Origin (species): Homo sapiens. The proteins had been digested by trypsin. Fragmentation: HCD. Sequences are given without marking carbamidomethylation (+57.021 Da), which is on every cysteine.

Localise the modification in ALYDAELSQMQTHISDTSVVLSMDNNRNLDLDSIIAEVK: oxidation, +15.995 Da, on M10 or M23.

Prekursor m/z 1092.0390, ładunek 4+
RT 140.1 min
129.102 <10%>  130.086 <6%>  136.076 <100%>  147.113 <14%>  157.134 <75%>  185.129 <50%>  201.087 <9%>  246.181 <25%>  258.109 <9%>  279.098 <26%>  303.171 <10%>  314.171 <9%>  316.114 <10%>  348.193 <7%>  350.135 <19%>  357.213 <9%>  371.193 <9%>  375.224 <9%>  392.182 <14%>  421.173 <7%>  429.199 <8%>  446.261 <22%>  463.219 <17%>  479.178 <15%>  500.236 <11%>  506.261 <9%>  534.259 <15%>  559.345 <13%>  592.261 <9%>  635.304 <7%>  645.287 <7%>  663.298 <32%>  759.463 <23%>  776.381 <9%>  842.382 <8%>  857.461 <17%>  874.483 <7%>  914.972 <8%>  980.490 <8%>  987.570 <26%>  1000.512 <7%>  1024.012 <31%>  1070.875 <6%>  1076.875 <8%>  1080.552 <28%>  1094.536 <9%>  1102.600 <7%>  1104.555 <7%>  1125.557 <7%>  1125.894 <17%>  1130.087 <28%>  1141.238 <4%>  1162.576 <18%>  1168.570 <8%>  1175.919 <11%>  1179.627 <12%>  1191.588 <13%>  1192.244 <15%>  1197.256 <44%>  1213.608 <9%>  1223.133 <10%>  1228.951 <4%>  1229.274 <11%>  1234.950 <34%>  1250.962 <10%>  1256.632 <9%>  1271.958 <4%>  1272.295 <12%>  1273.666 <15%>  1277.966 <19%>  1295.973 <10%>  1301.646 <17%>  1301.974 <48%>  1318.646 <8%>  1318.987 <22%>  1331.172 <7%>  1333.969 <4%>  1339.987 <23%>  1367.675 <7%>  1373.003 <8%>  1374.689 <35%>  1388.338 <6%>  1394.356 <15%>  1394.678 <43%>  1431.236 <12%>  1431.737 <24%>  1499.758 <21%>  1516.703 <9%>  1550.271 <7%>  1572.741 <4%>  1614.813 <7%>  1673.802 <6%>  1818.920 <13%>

The ions y18 2+ at 1024.012, y20 2+ at 1130.087 and y25 2+ at 1374.689 fit M10 and not M23. The site is M10, that is, ALYDAELSQM(ox)QTHISDTSVVLSMDNNRNLDLDSIIAEVK.

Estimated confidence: high
Peak identities: y1-H2O 129.102; y1-NH3 130.086; immonium Y 136.076; y1 147.113; a2 157.134; b2 185.129; AE internal 201.087; y2 246.181; YD internal 279.098; AEL internal 314.171; DAE internal 316.114; b3 348.193; YDA internal 350.135; y3-H2O 357.213; y3 375.224; LYD internal 392.182; DAEL internal 429.199; y4 446.261; b4 463.219; YDAE internal 479.178; a5 506.261; b5 534.259; y5 559.345; a6 635.304; b6-H2O 645.287; b6 663.298; y7 759.463; b7 776.381; y15 2+ 857.461; y8 874.483; y16 2+ 914.972; y17 2+ 980.490; y9 987.570; y18 2+ 1024.012; y19 2+ 1080.552; y10 1102.600; y30 3+ 1125.557; y30 3+ isotope 1125.894; y20 2+ 1130.087; y21 2+ 1179.627; y32 3+ 1197.256; y22 2+ 1223.133; y33 3+ 1234.950; y23 2+ 1273.666; y34 3+ 1277.966; y35 3+ 1301.646; y35 3+ isotope 1301.974; y24 2+ 1331.172; y36 3+ 1339.987; y25 2+ 1374.689; y26 2+ 1431.236; y26 2+ isotope 1431.737; y27 2+ 1499.758; y28 2+ 1550.271